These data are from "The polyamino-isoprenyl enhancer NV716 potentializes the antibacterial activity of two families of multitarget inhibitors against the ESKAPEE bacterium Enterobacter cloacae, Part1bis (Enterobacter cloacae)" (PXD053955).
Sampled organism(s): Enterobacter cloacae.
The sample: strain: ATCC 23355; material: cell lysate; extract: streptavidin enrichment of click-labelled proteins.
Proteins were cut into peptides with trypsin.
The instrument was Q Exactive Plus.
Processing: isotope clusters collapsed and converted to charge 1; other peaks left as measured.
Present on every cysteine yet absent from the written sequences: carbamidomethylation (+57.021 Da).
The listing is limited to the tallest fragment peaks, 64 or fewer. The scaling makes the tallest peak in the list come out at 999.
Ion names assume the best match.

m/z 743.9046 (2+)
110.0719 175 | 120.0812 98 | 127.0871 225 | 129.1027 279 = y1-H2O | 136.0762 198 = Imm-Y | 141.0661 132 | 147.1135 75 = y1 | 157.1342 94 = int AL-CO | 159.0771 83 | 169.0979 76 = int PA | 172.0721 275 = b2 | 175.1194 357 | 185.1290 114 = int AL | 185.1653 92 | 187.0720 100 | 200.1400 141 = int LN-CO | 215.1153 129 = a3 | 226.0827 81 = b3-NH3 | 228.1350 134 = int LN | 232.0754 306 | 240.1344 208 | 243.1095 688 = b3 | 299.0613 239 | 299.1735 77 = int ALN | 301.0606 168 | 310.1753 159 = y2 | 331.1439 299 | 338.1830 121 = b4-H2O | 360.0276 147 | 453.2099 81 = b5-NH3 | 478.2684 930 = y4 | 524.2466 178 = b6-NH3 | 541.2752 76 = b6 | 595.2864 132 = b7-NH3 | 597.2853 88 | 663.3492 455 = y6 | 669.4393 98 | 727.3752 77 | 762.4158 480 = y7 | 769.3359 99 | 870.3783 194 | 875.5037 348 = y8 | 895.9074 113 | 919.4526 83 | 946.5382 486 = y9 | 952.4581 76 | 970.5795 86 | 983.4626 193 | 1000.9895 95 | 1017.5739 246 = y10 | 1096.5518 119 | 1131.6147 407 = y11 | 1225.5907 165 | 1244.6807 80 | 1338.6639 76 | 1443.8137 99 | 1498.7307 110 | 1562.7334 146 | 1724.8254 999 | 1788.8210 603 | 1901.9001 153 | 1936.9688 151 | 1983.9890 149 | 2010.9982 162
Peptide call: NGALNAAIVGQPAYK
Certainty: 0.99
PTMs: none
Monoisotopic mass: 1485.7940 Da
Mass error: +0.5 ppm
Measured neutral mass: 1485.795 Da
Residues whose order the peaks leave open: N1-G2, G10-Q11, P12-A13